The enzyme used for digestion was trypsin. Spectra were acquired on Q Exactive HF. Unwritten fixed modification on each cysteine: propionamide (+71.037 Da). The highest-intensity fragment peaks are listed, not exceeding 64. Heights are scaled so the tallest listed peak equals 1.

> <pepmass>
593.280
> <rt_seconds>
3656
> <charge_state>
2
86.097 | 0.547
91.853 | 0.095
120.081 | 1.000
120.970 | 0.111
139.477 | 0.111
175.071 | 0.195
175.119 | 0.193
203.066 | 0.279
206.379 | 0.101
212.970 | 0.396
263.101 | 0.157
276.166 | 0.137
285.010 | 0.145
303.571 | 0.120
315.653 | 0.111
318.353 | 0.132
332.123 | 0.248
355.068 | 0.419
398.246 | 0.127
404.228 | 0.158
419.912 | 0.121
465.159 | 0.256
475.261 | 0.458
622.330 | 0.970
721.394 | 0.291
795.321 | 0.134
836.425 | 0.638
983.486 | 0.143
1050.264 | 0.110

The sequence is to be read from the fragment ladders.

Taking the precursor at m/z 593.280 with its charge of 2+, we get a neutral mass of 1184.545 Da.

y ions, from the C-terminus, starting at water plus a proton (19.018):
y1 175.119: +156.101 = R
y2 276.166: +101.047 = T
y3 404.228: +128.062 = Q
y4 475.261: +71.033 = A
y5 622.330: +147.069 = F
y6 721.394: +99.064 = V
y7 836.425: +115.031 = D
y8 983.486: +147.061 = F
From the last y ion to the whole peptide (MH+): 202.07 = tentatively A + M, or D + S, order unknown

b ladder, read from the N-terminal end, beginning with a proton (1.007):
b2 203.066: +202.059 = tentatively A + M, or D + S, order unknown
b4 465.159: +262.093 = tentatively D + F, or M + M, order unknown

That gives [202.059]FDVFAQTR; these steps do not settle the rest.

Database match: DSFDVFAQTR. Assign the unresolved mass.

The gap of 202.059 is DS, calculated 202.059.
Total: 1184.546 Da calculated, 1184.545 Da from the precursor.

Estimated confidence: confident
Fragment ions:
m/z 120.081: Imm-F
m/z 622.330: y5
m/z 836.425: y7
m/z 475.261: y4
m/z 721.394: y6
m/z 203.066: b2
m/z 465.159: b4
m/z 332.123: b3-H2O
m/z 175.071: a2
m/z 175.119: y1
m/z 404.228: y3
m/z 263.101: int(FD)
m/z 983.486: y8
m/z 276.166: y2